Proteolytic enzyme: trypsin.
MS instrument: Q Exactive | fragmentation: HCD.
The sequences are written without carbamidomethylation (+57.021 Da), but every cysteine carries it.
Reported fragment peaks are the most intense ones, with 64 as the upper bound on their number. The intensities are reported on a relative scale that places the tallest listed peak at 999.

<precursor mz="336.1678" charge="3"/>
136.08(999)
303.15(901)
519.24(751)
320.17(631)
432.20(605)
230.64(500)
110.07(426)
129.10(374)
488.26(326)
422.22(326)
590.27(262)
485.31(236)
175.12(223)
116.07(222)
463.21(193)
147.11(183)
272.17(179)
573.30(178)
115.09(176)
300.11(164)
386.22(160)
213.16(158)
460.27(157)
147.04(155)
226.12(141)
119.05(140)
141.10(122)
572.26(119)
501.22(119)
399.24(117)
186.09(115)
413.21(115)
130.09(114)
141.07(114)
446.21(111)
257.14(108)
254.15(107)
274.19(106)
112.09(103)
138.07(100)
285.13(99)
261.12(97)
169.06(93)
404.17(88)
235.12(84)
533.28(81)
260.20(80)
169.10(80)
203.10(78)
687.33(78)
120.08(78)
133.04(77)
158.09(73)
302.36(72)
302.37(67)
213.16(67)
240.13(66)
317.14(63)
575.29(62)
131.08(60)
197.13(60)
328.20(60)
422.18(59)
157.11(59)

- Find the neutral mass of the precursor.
  Using (m/z − 1.00728) × 3, the mass is 1005.482 Da.

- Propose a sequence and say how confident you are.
  YRPASCRP (confidence 99%)

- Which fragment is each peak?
    116.07 y1+
  272.17 y2+
  432.20 y3+
  519.24 y4+
  590.27 y5+
  687.33 y6+
  422.22 y7++
  320.17 b2+
  488.26 b4+
  575.29 b5+
  446.21 b7++
  501.22 y4-H2O+
  572.26 y5-H2O+
  413.21 y7-H2O++
  303.15 b2-NH3+
  460.27 a4+
  141.10 PA-CO internal
  169.10 PA internal
  317.14 CR internal
  404.17 SCR internal
  112.09 R-NH3 immonium
  133.04 C(cam) immonium
  136.08 Y immonium

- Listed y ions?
  y1, y2, y3, y4, y5, y6 and y7.

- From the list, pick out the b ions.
  b2, b4, b5 and b7.